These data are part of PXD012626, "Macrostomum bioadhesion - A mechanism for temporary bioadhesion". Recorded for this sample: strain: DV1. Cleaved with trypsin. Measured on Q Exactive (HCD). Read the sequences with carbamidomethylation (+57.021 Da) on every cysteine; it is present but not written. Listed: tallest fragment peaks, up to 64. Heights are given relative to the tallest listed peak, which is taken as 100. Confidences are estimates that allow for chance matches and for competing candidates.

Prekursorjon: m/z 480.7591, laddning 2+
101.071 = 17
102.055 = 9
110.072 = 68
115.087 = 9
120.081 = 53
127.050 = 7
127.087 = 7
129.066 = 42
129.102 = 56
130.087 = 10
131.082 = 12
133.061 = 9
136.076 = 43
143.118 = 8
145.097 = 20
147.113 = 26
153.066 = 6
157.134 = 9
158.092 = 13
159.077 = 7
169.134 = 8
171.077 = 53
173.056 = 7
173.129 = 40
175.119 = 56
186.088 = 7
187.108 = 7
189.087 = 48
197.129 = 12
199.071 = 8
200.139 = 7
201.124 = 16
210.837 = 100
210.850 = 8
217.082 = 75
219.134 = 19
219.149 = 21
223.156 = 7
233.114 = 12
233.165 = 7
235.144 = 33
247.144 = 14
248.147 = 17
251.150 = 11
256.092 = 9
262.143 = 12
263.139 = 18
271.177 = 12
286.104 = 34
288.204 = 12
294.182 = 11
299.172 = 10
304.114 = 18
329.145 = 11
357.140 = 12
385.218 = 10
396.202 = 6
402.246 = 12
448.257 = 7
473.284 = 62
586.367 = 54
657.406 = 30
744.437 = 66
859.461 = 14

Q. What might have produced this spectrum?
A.
1) TDSALANIR [secure, 99%]

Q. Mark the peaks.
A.
217.08 b2
744.44 y7
473.28 y4
175.12 y1
586.37 y5
189.09 a2
286.10 b3-H2O
657.41 y6
304.11 b3
859.46 y8
158.09 y1-NH3
357.14 b4-H2O
402.25 y3
288.20 y2
271.18 y2-NH3
299.17 LAN internal
385.22 y3-NH3
199.07 b2-H2O

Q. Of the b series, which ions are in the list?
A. b2 and b3.